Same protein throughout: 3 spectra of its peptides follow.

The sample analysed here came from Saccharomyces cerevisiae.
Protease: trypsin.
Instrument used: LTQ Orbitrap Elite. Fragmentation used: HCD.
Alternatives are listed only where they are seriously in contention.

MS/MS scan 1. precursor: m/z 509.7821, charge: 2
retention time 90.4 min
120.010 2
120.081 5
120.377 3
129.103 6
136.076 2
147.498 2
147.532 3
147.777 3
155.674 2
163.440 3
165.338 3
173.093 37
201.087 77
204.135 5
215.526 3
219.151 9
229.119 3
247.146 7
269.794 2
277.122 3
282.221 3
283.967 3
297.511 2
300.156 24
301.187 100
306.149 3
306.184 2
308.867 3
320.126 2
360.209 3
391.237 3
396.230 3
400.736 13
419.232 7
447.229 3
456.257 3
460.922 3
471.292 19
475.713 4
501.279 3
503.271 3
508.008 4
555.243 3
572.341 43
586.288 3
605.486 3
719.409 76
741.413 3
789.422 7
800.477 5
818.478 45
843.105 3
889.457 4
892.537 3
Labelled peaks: 204.135 [y2 +GK], 301.187 [y3 +P], 471.292 [y5 +GI], 572.341 [y6 +T], 719.409 [y7 +F], 360.209 [y7++], 818.478 [y8 +V], 201.087 [b2 +AE], 300.156 [b3 +V], 447.229 [b4 +F], 129.103 [y1-H2O], 400.736 [y8-H2O++], 173.093 [a2], 419.232 [a4], 219.151 [int VF-CO], 229.119 [int EV], 247.146 [int VF], 120.081 [Imm-F]
Suggested sequence: AEVFTGIPGK
Reliability: 0.99

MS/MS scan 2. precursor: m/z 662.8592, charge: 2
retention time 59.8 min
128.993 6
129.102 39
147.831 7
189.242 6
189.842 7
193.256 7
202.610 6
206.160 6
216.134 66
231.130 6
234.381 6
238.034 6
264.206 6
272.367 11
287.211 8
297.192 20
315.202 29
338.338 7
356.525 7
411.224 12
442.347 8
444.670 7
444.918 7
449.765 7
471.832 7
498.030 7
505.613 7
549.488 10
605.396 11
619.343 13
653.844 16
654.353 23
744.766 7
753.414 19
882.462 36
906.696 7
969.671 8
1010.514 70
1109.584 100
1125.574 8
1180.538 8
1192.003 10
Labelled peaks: 411.224 [y3 +TYK], 753.414 [y6 +TLQ], 882.462 [y7 +E], 1010.514 [y8 +Q], 1109.584 [y9 +V], 619.343 [y10++ +K], 216.134 [b2 +SK], 315.202 [b3 +V], 129.102 [y1-H2O], 297.192 [b3-H2O], 287.211 [a3]
Suggested sequence: SKVQETLQTYK
Reliability: 0.99

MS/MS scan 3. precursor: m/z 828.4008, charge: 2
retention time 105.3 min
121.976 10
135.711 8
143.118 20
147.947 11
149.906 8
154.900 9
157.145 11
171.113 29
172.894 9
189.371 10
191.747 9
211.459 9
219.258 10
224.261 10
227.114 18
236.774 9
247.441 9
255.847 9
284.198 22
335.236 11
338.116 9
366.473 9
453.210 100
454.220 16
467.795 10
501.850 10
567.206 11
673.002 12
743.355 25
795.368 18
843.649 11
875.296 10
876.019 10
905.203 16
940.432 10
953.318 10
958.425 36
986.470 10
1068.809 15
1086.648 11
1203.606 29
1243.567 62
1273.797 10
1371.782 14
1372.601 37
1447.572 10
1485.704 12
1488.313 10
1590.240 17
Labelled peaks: 227.114 [y2 +HA], 453.210 [y4 +PE], 795.368 [y7 +DNI], 958.425 [y8 +Y], 1243.567 [y10 +GK(succ)], 1372.601 [y11 +E], 1485.704 [y12 +L], 743.355 [y12++], 171.113 [b2 +AV], 284.198 [b3 +L], 1203.606 [b10], 940.432 [y8-H2O], 143.118 [a2]
Suggested sequence: AVLEGK(succ)YDNIPEHA
Reliability: 0.90

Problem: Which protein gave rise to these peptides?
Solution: ATP synthase subunit beta, mitochondrial (ATP2, P00830).

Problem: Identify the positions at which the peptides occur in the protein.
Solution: SKVQETLQTYK (405-415), AEVFTGIPGK (454-463), AVLEGKYDNIPEHA (476-489).

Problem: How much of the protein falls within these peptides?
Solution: 35 out of 511 residues (7%).